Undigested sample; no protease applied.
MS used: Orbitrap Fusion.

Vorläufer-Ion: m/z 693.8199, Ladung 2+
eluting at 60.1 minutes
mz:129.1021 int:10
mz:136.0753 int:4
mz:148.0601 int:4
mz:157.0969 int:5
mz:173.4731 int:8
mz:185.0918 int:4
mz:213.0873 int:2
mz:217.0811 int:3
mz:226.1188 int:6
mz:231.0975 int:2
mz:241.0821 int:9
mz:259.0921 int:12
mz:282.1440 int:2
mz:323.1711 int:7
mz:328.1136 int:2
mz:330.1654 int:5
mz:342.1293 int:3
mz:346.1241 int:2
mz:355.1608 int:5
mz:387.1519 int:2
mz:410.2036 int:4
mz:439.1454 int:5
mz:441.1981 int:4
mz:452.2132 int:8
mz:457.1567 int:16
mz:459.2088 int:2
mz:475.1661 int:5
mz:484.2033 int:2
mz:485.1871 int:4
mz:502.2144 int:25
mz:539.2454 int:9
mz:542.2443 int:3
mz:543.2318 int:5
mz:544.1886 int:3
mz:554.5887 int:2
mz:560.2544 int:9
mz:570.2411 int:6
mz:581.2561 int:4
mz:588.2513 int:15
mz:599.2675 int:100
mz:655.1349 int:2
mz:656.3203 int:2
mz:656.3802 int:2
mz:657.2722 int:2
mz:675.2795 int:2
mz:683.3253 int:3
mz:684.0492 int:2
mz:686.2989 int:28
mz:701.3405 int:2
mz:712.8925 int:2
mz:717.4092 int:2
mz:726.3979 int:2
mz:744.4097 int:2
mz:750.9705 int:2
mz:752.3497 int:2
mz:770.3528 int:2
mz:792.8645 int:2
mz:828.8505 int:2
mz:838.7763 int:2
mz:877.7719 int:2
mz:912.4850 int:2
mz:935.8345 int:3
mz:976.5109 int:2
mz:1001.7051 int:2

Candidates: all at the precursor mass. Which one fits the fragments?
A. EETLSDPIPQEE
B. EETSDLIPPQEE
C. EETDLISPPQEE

EETDLISPPQEE, candidate C. Matching b and y ions: 5 for A, 5 for B and 8 for C.

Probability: 99%
Identified fragments: 148.0601: y1; 157.0969: internal SP-CO; 185.0918: internal SP; 217.0811: internal TD; 226.1188: internal PQ; 231.0975: a2; 241.0821: b2-H2O; 259.0921: b2; 282.1440: internal SPP; 323.1711: internal PPQ; 328.1136: internal ETD-H2O; 330.1654: internal TDL; 342.1293: b3-H2O; 346.1241: internal ETD; 355.1608: internal PQE; 387.1519: y3-H2O; 410.2036: internal SPPQ; 452.2132: internal PPQE; 457.1567: b4-H2O; 459.2088: internal ETDL; 475.1661: b4; 484.2033: y4-H2O; 485.1871: y4-NH3; 502.2144: y4; 560.2544: a5; 570.2411: b5-H2O; 581.2561: y5-H2O; 588.2513: b5; 599.2675: y5; 683.3253: b6-H2O; 686.2989: y6; 701.3405: b6; 770.3528: b7-H2O